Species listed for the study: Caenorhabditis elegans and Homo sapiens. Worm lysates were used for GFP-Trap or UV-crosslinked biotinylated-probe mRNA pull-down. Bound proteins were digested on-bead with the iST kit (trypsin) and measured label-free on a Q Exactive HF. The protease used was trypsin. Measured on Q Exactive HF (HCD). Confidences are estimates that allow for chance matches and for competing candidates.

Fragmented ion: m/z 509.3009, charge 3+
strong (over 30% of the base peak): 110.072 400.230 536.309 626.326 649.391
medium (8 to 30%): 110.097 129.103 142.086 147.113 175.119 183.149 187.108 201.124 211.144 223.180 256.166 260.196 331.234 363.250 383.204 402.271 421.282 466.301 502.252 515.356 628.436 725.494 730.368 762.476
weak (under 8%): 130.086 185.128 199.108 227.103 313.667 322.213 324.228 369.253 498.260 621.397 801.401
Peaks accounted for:
y1: 147.113
y2: 260.196
y3: 331.234
y4: 402.271
y5: 515.356
y6: 628.436
y7: 725.494
y7²⁺: 363.250
y12²⁺: 649.391
b6: 730.368
b7: 801.401
y1-H2O: 129.103
y1-NH3: 130.086
b3-H2O²⁺: 199.108
b4-H2O: 498.260
a2: 201.124
int. LAA: 256.166
int. PIL: 324.228
int. ILAA: 369.253
int. PILAA: 466.301
int. K[Carboxymethyl]TVD: 502.252
Proposed peptide: DIK[Carboxymethyl]TVDAPILAAIK (0.70)
Measured neutral mass: 1524.881 Da